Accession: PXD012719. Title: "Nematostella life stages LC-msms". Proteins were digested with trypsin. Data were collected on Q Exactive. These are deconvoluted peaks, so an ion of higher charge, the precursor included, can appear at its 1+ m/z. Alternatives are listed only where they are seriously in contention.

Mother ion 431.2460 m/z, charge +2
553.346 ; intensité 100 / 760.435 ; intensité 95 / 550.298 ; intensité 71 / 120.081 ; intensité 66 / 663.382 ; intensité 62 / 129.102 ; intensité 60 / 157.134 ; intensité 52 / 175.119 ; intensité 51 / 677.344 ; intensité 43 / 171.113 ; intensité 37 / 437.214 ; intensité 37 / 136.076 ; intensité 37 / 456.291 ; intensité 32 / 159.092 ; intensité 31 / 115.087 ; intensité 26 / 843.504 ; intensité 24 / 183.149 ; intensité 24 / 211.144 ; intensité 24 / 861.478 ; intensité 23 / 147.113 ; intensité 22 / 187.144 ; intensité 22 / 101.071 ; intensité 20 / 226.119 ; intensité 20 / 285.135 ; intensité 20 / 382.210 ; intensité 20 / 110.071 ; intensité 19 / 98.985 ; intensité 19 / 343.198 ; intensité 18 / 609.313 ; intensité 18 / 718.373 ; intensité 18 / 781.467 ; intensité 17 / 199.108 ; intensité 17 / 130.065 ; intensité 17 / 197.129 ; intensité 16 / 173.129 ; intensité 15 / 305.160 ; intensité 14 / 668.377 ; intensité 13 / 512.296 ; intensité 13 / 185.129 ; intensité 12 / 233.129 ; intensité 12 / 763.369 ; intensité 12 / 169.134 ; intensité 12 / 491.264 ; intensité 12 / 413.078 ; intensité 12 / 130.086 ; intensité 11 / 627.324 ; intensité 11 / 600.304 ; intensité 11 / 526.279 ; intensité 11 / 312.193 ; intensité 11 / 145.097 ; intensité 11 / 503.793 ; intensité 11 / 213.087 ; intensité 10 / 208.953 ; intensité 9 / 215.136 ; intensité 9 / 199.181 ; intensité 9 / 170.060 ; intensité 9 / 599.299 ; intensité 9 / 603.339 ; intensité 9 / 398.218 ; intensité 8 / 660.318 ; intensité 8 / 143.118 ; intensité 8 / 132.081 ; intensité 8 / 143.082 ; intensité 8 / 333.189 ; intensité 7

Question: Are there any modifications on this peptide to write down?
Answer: Modifications to report: none.

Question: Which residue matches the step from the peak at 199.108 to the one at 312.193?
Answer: With a residue mass of 113.084, leucine or isoleucine (L/I) matches the gap of 113.085.

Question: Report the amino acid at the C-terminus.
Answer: The residue is arginine (R).

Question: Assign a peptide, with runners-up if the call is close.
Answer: TPLLFDR [strong]

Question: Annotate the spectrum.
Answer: 120.081 immonium F; 171.113 a2; 175.119 y1; 199.108 b2; 312.193 b3; 437.214 y3; 550.298 y4; 663.382 y5; 760.435 y6; 861.478 p